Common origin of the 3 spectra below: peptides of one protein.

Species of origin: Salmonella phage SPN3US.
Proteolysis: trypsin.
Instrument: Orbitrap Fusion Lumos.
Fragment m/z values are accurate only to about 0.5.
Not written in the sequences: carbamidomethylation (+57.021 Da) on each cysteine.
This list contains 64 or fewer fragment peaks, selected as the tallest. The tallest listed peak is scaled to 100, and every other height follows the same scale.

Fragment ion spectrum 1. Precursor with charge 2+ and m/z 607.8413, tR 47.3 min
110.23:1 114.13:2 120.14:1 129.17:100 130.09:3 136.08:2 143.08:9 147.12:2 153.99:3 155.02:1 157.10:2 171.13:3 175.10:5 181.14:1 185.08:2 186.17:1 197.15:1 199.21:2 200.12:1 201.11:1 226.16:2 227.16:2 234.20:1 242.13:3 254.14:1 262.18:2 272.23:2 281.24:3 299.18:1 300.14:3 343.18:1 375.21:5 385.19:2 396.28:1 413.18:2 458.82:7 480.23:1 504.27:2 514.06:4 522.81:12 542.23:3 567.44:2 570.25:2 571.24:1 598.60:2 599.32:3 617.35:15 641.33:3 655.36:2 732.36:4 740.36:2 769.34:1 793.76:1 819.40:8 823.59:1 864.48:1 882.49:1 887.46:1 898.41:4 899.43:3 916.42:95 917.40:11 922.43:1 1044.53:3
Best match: GLKPSDIELSR
Confidence: 99%
Other possibilities: none close
Peak annotations:
143.08 a2
171.13 b2
175.10 y1
242.13 b5(2+)
281.24 b3-18
375.21 y3
458.82 y8(2+)
504.27 y4
522.81 y9(2+)
617.35 y5
732.36 y6
819.40 y7
898.41 y8-18
916.42 y8
917.40 y8 iso1
1044.53 y9

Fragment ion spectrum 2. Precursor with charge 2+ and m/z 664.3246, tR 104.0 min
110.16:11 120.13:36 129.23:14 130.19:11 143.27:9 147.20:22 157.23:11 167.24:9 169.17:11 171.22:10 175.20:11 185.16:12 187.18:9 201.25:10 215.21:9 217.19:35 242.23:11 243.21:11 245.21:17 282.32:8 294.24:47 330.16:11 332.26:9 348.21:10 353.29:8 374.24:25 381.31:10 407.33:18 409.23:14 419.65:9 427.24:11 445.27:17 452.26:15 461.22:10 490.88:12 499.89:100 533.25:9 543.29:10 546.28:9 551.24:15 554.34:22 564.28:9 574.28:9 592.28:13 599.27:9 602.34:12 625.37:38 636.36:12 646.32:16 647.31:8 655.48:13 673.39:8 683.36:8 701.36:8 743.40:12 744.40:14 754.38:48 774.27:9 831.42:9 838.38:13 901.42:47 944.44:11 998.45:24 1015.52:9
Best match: [-17.0265]-QMSPFEAFIFK
Confidence: 99%
Other possibilities: none close
Peak annotations:
120.13 imm. F
147.20 y1
215.21 a2
294.24 y2
330.16 b3
407.33 y3
409.23 b4-18
427.24 b4
499.89 y8(2+)
543.29 y9(2+)
554.34 y4
574.28 b5
625.37 y5
655.48 parent-18(2+)
754.38 y6
774.27 b7
901.42 y7
998.45 y8

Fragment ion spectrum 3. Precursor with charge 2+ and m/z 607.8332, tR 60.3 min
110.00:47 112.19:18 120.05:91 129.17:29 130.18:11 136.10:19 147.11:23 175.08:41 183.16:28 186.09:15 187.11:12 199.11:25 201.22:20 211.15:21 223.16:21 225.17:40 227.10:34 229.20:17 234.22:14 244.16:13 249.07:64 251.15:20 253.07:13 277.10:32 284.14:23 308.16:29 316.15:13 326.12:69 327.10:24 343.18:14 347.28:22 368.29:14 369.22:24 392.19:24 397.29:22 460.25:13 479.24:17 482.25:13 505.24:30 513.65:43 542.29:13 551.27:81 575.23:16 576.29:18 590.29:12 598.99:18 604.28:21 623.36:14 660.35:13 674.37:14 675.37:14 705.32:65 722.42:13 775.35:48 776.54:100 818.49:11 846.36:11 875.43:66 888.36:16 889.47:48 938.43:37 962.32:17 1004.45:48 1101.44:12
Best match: LPEGLTVLGCR
Confidence: 99%
Other possibilities: none close
Peak annotations:
175.08 y1
183.16 a2
211.15 b2
369.22 a4
392.19 y3
397.29 b4
482.25 a5
505.24 y4
551.27 y10(2+)
598.99 parent-18(2+)
604.28 y5
705.32 y6
818.49 y7
875.43 y8
1004.45 y9
1101.44 y10

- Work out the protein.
  Uncharacterized protein (SPN3US_0077, G5DEH0).

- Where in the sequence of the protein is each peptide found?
  LPEGLTVLGCR (57-67), QMSPFEAFIFK (68-78), GLKPSDIELSR (353-363).

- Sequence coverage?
  6% coverage, from 33 of 592 residues.